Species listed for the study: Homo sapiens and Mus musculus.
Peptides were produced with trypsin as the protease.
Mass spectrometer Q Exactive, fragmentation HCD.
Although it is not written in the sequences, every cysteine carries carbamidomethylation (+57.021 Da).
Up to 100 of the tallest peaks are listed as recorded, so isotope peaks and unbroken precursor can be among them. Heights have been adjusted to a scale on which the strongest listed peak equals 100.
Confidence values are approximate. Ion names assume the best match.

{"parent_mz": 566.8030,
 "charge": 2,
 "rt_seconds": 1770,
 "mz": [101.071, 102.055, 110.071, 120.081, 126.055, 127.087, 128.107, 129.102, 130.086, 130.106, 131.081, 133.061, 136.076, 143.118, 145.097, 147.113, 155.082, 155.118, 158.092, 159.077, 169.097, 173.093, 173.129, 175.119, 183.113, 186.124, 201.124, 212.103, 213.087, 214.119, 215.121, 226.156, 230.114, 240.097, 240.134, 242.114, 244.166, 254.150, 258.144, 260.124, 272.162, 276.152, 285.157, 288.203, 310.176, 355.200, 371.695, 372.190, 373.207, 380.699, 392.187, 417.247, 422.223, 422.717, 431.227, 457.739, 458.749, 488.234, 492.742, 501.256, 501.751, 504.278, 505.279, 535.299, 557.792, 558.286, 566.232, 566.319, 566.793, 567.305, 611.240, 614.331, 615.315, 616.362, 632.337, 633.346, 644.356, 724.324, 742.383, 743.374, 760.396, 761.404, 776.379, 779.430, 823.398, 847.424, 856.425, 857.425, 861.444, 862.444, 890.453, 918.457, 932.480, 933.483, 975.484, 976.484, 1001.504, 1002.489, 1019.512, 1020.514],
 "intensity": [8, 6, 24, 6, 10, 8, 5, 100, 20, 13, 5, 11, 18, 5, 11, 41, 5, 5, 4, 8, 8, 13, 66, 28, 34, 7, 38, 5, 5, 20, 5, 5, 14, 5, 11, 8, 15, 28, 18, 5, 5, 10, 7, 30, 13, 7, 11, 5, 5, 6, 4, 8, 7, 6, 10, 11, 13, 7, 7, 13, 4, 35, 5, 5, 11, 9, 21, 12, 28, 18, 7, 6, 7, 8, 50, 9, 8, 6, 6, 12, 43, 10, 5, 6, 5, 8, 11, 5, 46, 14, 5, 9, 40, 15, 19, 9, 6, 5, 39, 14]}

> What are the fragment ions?
175.119: y1+ +R
288.203: y2+ +L
417.247: y3+ +E
504.278: y4+ +S
632.337: y5+ +Q
760.396: y6+ +Q
380.699: y6++
861.444: y7+ +T
431.227: y7++
932.480: y8+ +A
1019.512: y9+ +S
201.124: b2+ +LS
272.162: b3+ +A
373.207: b4+ +T
158.092: y1-NH3+
614.331: y5-H2O+
615.315: y5-NH3+
742.383: y6-H2O+
743.374: y6-NH3+
371.695: y6-H2O++
372.190: y6-NH3++
422.223: y7-H2O++
422.717: y7-NH3++
457.739: y8-H2O++
1001.504: y9-H2O+
1002.489: y9-NH3+
501.256: y9-H2O++
501.751: y9-NH3++
183.113: b2-H2O+
254.150: b3-H2O+
355.200: b4-H2O+
173.129: a2+
244.166: a3+
557.792: precursor-H2O++
558.286: precursor-NH3++
131.081: int. SA-CO
145.097: int. AT-CO
155.082: int. AT-H2O
159.077: int. SA
173.093: int. AT
212.103: int. TQ-H2O
230.114: int. TQ
242.114: int. SAT-H2O
260.124: int. SAT
101.071: Imm-Q
102.055: Imm-E
505.279: y4+ iso1
633.346: y5+ iso1
761.404: y6+ iso1
862.444: y7+ iso1
933.483: y8+ iso1
1020.514: y9+ iso1

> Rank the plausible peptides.
LSATQQSELR 99%